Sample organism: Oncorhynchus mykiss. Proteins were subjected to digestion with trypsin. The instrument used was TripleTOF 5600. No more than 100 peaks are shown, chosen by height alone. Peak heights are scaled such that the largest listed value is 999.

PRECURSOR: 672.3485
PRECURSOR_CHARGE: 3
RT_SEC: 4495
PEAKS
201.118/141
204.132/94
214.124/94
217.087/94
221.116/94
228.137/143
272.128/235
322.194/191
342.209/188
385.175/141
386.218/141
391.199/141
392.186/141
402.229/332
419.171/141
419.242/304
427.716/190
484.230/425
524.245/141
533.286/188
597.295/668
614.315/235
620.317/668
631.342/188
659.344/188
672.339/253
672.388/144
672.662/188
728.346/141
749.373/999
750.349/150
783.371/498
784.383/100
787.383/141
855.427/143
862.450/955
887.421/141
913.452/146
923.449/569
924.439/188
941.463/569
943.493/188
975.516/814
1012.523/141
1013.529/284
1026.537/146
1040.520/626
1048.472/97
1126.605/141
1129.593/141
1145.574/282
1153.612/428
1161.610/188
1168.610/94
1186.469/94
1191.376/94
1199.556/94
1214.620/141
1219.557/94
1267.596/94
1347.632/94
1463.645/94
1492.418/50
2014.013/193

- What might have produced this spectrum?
  - RDPDLWASVLLESNPFR, probability 0.99

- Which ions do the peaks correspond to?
  * 322.194 = y2
* 419.242 = y3
* 533.286 = y4
* 620.317 = y5
* 749.373 = y6
* 862.450 = y7
* 975.516 = y8
* 1161.610 = y10
* 597.295 = b5
* 783.371 = b6
* 392.186 = b6²⁺
* 427.716 = b7²⁺
* 941.463 = b8
* 1040.520 = b9
* 1153.612 = b10
* 923.449 = b8-H2O
* 924.439 = b8-NH3
* 913.452 = a8
* 1012.523 = a9